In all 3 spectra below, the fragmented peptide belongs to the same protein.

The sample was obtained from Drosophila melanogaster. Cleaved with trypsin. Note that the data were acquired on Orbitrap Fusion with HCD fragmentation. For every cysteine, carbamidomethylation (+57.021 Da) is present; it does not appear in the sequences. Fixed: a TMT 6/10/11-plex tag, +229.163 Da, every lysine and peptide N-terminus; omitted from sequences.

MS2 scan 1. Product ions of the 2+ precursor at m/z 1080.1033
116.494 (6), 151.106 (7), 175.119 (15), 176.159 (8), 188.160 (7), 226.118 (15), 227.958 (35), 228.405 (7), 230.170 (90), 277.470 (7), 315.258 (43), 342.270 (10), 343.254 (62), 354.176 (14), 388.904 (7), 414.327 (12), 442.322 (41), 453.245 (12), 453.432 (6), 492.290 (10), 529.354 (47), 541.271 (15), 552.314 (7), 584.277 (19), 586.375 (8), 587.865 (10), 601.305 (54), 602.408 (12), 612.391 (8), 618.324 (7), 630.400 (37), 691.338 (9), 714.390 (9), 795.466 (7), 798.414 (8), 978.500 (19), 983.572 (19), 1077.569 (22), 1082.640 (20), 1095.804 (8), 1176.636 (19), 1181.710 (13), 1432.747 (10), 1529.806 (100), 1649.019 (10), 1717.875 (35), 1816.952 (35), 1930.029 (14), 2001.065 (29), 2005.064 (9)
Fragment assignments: y1 +R (175.119) | y6 (601.305) | y7 +I (714.390) | y9 +YT (978.500) | y10 +V (1077.569) | y11 +V (1176.636) | y13 +QQ (1432.747) | y14 +P (1529.806) | y16 +ST (1717.875) | y17 +V (1816.952) | b1 +I (343.254) | b2 +V (442.322) | b3 +S (529.354) | b4 +T (630.400) | b7 +PQQ (983.572) | b8 +V (1082.640) | b9 +V (1181.710) | y6-NH3 (584.277) | y8-NH3 (798.414) | b4-H2O (612.391) | a1 (315.258) | a2 (414.327) | a4 (602.408) | internal PQ (226.118) | internal PQQ (354.176) | internal PQQV (453.245) | internal PQQVV (552.314) | tag ion (230.170)
Match: IVSTPQQVVYTIPGGSQR [secure]

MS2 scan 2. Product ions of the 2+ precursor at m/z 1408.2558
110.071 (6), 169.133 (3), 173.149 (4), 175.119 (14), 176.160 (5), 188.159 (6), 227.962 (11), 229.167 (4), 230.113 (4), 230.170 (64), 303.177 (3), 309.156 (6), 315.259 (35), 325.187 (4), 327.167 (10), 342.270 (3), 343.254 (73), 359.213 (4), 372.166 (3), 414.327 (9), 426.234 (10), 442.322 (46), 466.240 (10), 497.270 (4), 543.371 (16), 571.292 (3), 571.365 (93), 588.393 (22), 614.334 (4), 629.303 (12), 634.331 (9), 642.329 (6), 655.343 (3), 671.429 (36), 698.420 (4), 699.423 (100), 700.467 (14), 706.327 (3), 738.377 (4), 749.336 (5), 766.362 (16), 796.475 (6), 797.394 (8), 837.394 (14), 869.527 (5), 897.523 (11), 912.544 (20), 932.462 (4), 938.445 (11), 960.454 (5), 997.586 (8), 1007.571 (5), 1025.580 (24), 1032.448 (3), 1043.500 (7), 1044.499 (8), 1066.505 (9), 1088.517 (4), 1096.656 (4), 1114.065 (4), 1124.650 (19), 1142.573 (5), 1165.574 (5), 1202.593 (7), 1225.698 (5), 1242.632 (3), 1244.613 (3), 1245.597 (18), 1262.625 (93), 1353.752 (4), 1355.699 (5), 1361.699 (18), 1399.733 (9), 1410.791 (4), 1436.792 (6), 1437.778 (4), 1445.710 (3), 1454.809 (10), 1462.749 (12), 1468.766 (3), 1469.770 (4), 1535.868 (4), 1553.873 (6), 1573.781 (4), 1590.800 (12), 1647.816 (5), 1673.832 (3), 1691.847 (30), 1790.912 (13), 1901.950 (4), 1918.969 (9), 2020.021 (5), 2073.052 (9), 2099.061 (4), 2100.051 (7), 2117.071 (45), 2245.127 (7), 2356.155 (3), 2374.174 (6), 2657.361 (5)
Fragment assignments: y1 +R (175.119) | y2 +Q (303.177) | y3 +Y (466.240) | y4 +Y (629.303) | y5 +H (766.362) | y6 +A (837.394) | y7 +T (938.445) | y8 +Q (1066.505) | y9 +V (1165.574) | y10 +P (1262.625) | y11 +V (1361.699) | y12 +T (1462.749) | y13 +Q (1590.800) | y14 +T (1691.847) | y15 +V (1790.912) | y16 +Q (1918.969) | y17 +T (2020.021) | y18 +P (2117.071) | y19 +Q (2245.127) | y20 +E (2374.174) | b1 +I (343.254) | b2 +V (442.322) | b3 +E (571.365) | b4 +Q (699.423) | b5 +P (796.475) | b6 +T (897.523) | b7 +Q (1025.580) | b8 +V (1124.650) | b9 +T (1225.698) | b10 +Q (1353.752) | b11 +T (1454.809) | b12 +V (1553.873) | y5-NH3 (749.336) | y10-H2O (1244.613) | y10-NH3 (1245.597) | y12-NH3 (1445.710) | y13-NH3 (1573.781) | y14-H2O (1673.832) | y16-NH3 (1901.950) | y18-H2O (2099.061) | y18-NH3 (2100.051) | y19-H2O++ (1114.065) | y20-H2O (2356.155) | b7-H2O (1007.571) | b11-H2O (1436.792) | b11-NH3 (1437.778) | b12-H2O (1535.868) | a1 (315.259) | a2 (414.327) | a3 (543.371) | a4 (671.429) | a6 (869.527) | a7 (997.586) | a8 (1096.656) | prec-NH3++ (1399.733) | internal TQ (230.113) | internal QPT-H2O (309.156) | internal PVQ (325.187) | internal QPT (327.167) | internal AHY (372.166) | internal PTQV (426.234) | internal PVQTA (497.270) | internal PVQTAH (634.331) | internal PTQVTQ (655.343) | immonium H (110.071) | tag ion (230.170)
Match: IVEQPTQVTQTVPVQTAHYYQR [secure]

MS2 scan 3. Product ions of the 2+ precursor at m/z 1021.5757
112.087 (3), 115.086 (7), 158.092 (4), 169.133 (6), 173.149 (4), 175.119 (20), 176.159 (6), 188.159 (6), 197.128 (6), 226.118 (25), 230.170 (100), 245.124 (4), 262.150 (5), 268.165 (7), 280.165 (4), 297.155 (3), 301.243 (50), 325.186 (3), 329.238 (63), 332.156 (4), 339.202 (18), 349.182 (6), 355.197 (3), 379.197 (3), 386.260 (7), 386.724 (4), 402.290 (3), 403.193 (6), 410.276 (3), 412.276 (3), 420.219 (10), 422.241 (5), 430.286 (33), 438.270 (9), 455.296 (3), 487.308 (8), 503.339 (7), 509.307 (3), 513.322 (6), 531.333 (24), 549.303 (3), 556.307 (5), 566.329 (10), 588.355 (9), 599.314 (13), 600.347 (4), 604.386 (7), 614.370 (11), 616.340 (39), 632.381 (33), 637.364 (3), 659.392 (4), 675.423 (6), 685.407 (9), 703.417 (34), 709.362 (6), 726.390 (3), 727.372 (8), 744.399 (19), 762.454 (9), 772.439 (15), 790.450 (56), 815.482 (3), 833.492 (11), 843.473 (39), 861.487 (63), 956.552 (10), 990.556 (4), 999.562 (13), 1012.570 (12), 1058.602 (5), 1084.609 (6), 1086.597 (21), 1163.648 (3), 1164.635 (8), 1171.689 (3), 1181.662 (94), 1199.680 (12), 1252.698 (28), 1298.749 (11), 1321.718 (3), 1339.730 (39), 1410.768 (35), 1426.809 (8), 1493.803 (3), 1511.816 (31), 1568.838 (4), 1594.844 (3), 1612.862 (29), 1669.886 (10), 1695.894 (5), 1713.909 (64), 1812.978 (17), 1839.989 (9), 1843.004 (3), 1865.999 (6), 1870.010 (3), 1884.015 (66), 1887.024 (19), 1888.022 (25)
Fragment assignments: y1 +R (175.119) | y2 +S (262.150) | y3 +S (349.182) | y4 +A (420.219) | y6 +PV (616.340) | y7 +Q (744.399) | y8 +V (843.473) | y9 +L (956.552) | y10 +Q (1084.609) | y11 +P (1181.662) | y12 +A (1252.698) | y13 +S (1339.730) | y14 +A (1410.768) | y15 +T (1511.816) | y16 +T (1612.862) | y17 +T (1713.909) | b1 +V (329.238) | b2 +T (430.286) | b3 +T (531.333) | b4 +T (632.381) | b5 +A (703.417) | b6 +S (790.450) | b7 +A (861.487) | b9 +PQ (1086.597) | b10 +L (1199.680) | b11 +V (1298.749) | b12 +Q (1426.809) | y1-NH3 (158.092) | y2-NH3 (245.124) | y3-NH3 (332.156) | y4-NH3 (403.193) | y6-NH3 (599.314) | y7-H2O (726.390) | y7-NH3 (727.372) | y11-H2O (1163.648) | y11-NH3 (1164.635) | y13-H2O (1321.718) | y15-H2O (1493.803) | y16-H2O (1594.844) | y17-H2O (1695.894) | b2-H2O (412.276) | b3-H2O (513.322) | b4-H2O (614.370) | b5-H2O (685.407) | b6-H2O (772.439) | a1 (301.243) | a2 (402.290) | a3 (503.339) | a4 (604.386) | a5 (675.423) | a6 (762.454) | a7 (833.492) | a9 (1058.602) | a10 (1171.689) | prec-H2O++ (1012.570) | internal PV-CO (169.133) | internal PV (197.128) | internal PQ (226.118) | internal PVA (268.165) | internal APQ (297.155) | internal VQP (325.186) | internal PQL (339.202) | internal PVAS (355.197) | internal PQLV (438.270) | internal PQLVQ (566.329) | immonium R-NH3 (112.087) | tag ion (230.170)
Match: VTTTASAPQLVQPVASSR [secure]

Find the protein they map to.
Fondue, isoform B (fon, Q9VIX7).

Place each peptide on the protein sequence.
IVSTPQQVVYTIPGGSQR (240-257), IVEQPTQVTQTVPVQTAHYYQR (265-286), VTTTASAPQLVQPVASSR (288-305).

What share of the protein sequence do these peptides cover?
Together they cover 58 out of 577 residues (10%).